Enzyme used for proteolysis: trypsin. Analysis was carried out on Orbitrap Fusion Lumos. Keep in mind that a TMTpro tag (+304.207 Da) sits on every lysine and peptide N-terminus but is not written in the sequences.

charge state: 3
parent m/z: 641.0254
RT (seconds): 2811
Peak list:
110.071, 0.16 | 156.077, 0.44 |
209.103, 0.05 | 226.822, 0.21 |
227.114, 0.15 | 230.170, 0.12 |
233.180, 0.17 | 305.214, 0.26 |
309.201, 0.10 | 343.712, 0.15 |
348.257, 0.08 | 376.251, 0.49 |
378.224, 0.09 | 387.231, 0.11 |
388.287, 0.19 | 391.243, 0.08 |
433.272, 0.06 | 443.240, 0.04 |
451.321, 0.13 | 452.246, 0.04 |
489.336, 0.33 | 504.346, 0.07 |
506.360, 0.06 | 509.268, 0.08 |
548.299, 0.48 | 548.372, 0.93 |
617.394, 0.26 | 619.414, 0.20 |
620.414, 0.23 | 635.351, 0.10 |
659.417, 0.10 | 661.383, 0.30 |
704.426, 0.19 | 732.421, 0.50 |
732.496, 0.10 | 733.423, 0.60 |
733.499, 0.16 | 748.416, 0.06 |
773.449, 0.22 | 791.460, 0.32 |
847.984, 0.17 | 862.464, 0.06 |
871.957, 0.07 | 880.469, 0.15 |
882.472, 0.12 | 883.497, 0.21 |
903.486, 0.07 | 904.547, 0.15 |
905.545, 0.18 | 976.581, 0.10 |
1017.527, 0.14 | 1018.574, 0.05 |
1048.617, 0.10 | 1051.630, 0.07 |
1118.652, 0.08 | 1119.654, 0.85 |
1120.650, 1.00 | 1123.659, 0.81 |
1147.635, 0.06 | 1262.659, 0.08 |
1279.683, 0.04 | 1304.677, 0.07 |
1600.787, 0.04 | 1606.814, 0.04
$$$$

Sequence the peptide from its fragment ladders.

Charge 3+ and m/z 641.0254 put the neutral mass of the precursor at 1920.054 Da.

y series, reading in from the C-terminus, initial value water plus a proton (19.018):
y1 156.077: +137.059 = H
y2 227.114: +71.037 = A
y3 659.417: +432.303 = K(+304.21)
y5 903.486: +244.069 = a mass that would fit D + E, or M(+15.99) + P
y6 1017.527: +114.041 = N
y(n) 1304.677: +287.150 = a mass that would fit M + R
MH+ exceeds the last y ion by 616.38, corresponding to a gap, left open

Beginning at a proton (1.007), read the b ions from the N-terminus:
b1 376.251: +375.244 = A with the terminal +304.21
b2 489.336: +113.085 = L/I
b3 617.394: +128.058 = Q
b4 704.426: +87.032 = S
b5 791.460: +87.034 = S
b6 904.547: +113.087 = L/I
b8 1147.635: +243.088 = a mass that would fit D + Q, or E + N, or G + W
b9 1262.659: +115.024 = D
The whole peptide (MH+ - H2O) lies 640.39 above the last b ion, matching a gap, left open

Between the cleavages of b 1147.635 and y 903.486, by the precursor mass: 129.05 = E

ALQSSINEDKAH matches; calculated mass 1920.056 Da. The steps do not tell L from I, so the letters chosen there are not shown by the ladders.

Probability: 0.99
Peaks accounted for: 110.07 = imm H, 156.08 = y1, 209.10 = y2-H2O, 227.11 = y2, 305.21 = tag ion, 348.26 = a1, 376.25 = b1, 443.24 = y5-H2O²⁺, 452.25 = y5²⁺, 489.34 = b2, 509.27 = y6²⁺, 617.39 = b3, 635.35 = precursor-NH3³⁺, 659.42 = y3, 704.43 = b4, 748.42 = internal-EDKA, 773.45 = b5-H2O, 791.46 = b5, 847.98 = b10²⁺, 883.50 = b11²⁺, 903.49 = y5, 904.55 = b6, 1017.53 = y6, 1147.64 = b8, 1262.66 = b9, 1304.68 = y9
Further peaks fit a co-eluting peptide: AGDIAPK [z=2] - 433.27 = b2, 451.32 = y1, 548.30 = b3, 548.37 = y2, 619.41 = y3, 661.38 = b4, 732.42 = b5, 732.50 = y4